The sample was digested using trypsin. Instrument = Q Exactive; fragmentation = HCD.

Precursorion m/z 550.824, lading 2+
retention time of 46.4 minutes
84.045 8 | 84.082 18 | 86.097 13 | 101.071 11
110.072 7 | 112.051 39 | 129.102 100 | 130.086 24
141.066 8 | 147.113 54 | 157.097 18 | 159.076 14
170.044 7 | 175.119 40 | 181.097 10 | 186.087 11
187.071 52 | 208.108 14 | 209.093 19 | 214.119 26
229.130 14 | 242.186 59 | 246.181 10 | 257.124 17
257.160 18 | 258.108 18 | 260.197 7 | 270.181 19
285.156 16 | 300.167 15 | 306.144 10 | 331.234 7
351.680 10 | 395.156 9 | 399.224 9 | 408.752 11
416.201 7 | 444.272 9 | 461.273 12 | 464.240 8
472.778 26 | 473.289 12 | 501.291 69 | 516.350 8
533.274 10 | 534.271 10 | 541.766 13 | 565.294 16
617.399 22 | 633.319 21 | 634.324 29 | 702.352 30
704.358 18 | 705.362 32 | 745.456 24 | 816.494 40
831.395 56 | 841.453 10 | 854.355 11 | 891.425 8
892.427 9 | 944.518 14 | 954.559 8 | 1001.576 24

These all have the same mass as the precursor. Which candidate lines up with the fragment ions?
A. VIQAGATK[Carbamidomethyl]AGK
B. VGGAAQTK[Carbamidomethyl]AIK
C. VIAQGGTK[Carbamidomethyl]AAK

Selected: B, VGGAAQTK[Carbamidomethyl]AIK.

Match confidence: 90%
Ion assignments: [(129.10, "a2"), (501.29, "y10++"), (242.19, "y2-H2O"), (147.11, "y1"), (816.49, "y7"), (472.78, "y9++"), (214.12, "b3"), (130.09, "y1-NH3"), (745.46, "y6"), (1001.58, "y10"), (617.40, "y5"), (257.16, "a4"), (84.08, "K-NH3 immonium"), (157.10, "b2"), (257.12, "int. GGAA"), (285.16, "b4"), (86.10, "L/I immonium"), (408.75, "y7++"), (186.09, "int. GGA"), (101.07, "Q immonium"), (841.45, "b9"), (444.27, "y8++"), (516.35, "y4"), (84.05, "Q-NH3 immonium"), (331.23, "y3"), (260.20, "y2")]